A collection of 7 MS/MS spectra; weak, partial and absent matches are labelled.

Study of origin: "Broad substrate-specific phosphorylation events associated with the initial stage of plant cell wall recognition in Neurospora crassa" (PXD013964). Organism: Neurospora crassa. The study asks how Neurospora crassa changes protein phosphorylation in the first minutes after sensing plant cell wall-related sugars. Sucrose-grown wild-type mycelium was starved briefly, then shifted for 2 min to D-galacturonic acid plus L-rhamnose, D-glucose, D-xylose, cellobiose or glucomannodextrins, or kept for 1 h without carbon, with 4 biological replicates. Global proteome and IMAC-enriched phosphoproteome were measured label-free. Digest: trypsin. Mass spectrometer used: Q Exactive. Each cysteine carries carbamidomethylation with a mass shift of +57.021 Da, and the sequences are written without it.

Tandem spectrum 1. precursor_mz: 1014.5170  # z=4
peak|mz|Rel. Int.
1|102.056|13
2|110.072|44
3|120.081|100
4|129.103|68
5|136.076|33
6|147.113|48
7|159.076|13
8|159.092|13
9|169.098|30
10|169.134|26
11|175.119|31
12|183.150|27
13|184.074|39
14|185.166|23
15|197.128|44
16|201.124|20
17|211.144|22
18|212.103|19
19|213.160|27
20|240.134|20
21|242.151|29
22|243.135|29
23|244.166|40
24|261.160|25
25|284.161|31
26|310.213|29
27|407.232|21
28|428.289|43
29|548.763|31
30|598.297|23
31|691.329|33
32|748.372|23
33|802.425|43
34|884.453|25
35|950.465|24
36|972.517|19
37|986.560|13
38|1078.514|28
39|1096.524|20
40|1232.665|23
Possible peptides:
* ELHHTYPAFVGELITTSAELLQTLSSHPDAEKMYPK isolated at M+1 - 0.60
Neutral mass: 4054.039 Da (M+1 peak)
Interpreted peaks: 102.056: a1, 110.072: imm. H, 120.081: imm. F, 129.103: y1-H2O, 136.076: imm. Y, 147.113: y1, 243.135: b2, 244.166: y2, 407.232: y3, 548.763: b9²⁺, 598.297: b10²⁺, 691.329: b12²⁺, 1078.514: y9, 1096.524: b9

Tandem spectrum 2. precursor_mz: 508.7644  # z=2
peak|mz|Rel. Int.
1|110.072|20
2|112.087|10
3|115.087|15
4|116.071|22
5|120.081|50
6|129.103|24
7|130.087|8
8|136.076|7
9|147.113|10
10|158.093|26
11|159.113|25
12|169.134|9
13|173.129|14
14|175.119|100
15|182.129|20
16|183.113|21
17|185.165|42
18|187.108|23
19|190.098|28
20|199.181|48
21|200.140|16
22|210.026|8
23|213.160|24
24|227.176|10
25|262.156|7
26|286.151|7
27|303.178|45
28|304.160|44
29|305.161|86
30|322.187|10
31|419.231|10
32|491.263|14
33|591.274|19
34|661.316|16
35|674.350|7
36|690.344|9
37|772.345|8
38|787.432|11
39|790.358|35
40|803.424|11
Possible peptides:
* LIEVE[Methyl]DER - 0.60
* LIEVED[Methyl]ER - 0.25
Organism: Neurospora crassa; Neutral mass: 1015.514 Da
Interpreted peaks for the leading candidate: 112.087: imm. R-NH3, 158.093: y1-NH3, 175.119: y1, 199.181: a2, 227.176: b2, 286.151: y2-H2O, 304.160: y2, 661.316: y5, 772.345: y6-H2O, 790.358: y6

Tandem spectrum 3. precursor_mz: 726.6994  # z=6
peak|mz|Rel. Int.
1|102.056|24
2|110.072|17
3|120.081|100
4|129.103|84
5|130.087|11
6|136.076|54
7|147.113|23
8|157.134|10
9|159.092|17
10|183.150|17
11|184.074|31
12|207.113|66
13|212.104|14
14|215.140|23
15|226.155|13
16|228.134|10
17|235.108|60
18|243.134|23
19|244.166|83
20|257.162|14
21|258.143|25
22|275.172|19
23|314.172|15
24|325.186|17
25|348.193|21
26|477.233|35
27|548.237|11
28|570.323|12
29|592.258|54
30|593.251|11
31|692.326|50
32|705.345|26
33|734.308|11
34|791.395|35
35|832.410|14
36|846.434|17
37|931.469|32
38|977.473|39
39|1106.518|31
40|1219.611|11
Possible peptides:
* KVNIDFEPFKPIN[Deamidated]TSLYLCDNKFHTEALAELLDSDQK isolated at M+1 - 0.25
* KVNIDFEPFKPINTSLYLCDN[Deamidated]KFHTEALAELLDSDQK isolated at M+1 - 0.20
* KVNIDFEPFKPINTSLYLCDNKFHTEALAELLDSDQK isolated at M+2 - 0.20
Neutral mass: 4354.153 Da (M+1 peak)
Interpreted peaks for the leading candidate: 102.056: imm. E, 110.072: imm. H, 120.081: imm. F, 129.103: y1-H2O, 130.087: y1-NH3, 136.076: imm. Y, 147.113: y1, 257.162: y2-H2O, 258.143: y2-NH3, 275.172: y2, 314.172: int(EAL), 325.186: b3-NH3, 477.233: y4, 570.323: b5, 592.258: y5, 705.345: y6, 846.434: b7

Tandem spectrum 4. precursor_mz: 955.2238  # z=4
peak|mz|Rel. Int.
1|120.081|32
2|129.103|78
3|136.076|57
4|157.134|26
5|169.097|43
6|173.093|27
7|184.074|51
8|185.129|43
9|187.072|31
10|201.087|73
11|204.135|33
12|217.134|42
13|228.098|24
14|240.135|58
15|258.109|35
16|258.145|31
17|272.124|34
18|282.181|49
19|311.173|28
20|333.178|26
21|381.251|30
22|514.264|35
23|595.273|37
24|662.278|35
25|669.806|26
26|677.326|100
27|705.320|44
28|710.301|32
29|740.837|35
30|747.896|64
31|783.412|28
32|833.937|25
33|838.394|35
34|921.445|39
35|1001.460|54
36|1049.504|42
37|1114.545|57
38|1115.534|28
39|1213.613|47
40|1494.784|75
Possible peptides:
* LRDEYPFGASSDAALAEAEGVTAPAIVLYKDFDEGK isolated at M+2 - 0.99
Explained intensity: 88%; Organism: Neurospora crassa; Neutral mass: 3816.866 Da (M+2 peak)
Interpreted peaks: 120.081: imm. F, 129.103: y1-H2O, 136.076: imm. Y, 157.134: int(AL-CO), 169.097: int(AP), 173.093: int(TA), 185.129: int(AL), 187.072: int(DA), 201.087: int(AE), 204.135: y2, 240.135: int(APA), 258.109: int(DAA), 258.145: int(GVT), 272.124: int(AEA), 282.181: int(PAI), 333.178: y3, 381.251: int(PAIV), 514.264: b4, 595.273: y5, 669.806: b12²⁺, 677.326: b5, 705.320: b13²⁺, 710.301: y6, 740.837: b14²⁺, 747.896: y13²⁺, 783.412: y14²⁺, 833.937: y15²⁺, 838.394: y7, 921.445: b7, 1001.460: y8, 1049.504: b9, 1114.545: y9, 1213.613: y10, 1494.784: y13

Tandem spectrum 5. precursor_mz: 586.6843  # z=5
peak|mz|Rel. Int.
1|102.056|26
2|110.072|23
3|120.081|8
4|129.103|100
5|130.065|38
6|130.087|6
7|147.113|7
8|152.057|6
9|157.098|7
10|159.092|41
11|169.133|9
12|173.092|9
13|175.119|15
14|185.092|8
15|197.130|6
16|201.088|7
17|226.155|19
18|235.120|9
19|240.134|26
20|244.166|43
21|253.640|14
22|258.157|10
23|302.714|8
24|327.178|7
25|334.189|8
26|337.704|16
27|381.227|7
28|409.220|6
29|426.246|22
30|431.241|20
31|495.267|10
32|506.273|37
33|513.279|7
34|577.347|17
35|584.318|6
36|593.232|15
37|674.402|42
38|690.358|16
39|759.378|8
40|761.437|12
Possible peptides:
* RTS[Phospho]VSAESLKPVTDNSDNWSPPVHPK isolated at M+1 - 0.65
* RTSVS[Phospho]AESLKPVTDNSDNWSPPVHPK isolated at M+1 - 0.10
* RT[Phospho]SVSAESLKPVTDNSDNWSPPVHPK isolated at M+1 - 0.05
Organism: Neurospora crassa; Neutral mass: 2928.385 Da (M+1 peak)
Interpreted peaks for the leading candidate: 102.056: imm. E, 110.072: imm. H, 129.103: y1-H2O, 130.087: y1-NH3, 147.113: y1, 159.092: imm. W, 226.155: y2-H2O, 244.166: y2, 258.157: b2, 327.178: b3-H3PO4, 334.189: int(PVH), 337.704: y6²⁺, 381.227: y3, 426.246: b4-H3PO4, 431.241: int(PPVH), 513.279: b5-H3PO4, 577.347: y5, 584.318: b6-H3PO4, 674.402: y6, 761.437: y7

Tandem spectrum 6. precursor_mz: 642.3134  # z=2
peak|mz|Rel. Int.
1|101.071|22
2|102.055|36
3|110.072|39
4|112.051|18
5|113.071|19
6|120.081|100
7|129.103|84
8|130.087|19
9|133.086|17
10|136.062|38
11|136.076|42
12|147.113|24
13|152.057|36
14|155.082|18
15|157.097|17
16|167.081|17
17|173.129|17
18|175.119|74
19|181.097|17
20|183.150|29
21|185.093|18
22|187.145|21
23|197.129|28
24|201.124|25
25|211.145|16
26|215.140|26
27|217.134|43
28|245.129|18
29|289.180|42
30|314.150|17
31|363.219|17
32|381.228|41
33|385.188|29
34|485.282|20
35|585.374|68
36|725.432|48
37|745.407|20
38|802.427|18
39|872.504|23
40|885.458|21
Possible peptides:
* AGSPFGT[Phospho]PLSIR isolated at M+1 - 0.90
Explained intensity: 30%; Organism: Neurospora crassa; Neutral mass: 1282.612 Da (M+1 peak)
Interpreted peaks: 101.071: a2, 120.081: imm. F, 175.119: y1, 363.219: y7-H3PO4²⁺, 485.282: y9-H3PO4²⁺, 585.374: y5, 725.432: y7-H3PO4, 872.504: y8-H3PO4

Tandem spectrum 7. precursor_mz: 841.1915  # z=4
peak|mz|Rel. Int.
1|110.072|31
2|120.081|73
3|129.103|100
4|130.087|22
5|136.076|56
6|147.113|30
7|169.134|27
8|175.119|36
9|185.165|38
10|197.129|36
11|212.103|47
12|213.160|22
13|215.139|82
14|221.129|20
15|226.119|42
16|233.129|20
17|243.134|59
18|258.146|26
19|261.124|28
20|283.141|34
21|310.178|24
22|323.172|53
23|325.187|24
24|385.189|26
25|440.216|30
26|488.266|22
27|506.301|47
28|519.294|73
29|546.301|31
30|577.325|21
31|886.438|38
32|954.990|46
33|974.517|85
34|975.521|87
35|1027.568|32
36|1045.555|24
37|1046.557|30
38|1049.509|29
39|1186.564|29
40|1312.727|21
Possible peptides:
* LVPGPAPVPNAPQVDPNLWIVHYGPADKQDR isolated at M+1 - 0.45
* LVPGPAPVPN[Deamidated]APQVDPNLWIVHYGPADKQDR - 0.10
Neutral mass: 3360.737 Da (M+1 peak)
Interpreted peaks for the leading candidate: 110.072: imm. H, 136.076: imm. Y, 175.119: y1, 185.165: a2, 213.160: b2, 226.119: int(GPA), 283.141: int(PNA), 323.172: int(PGPA), 325.187: int(PQV), 440.216: int(PQVD), 519.294: int(PGPAPV), 546.301: y4, 886.438: y8, 954.990: y16²⁺, 1049.509: y9, 1186.564: y10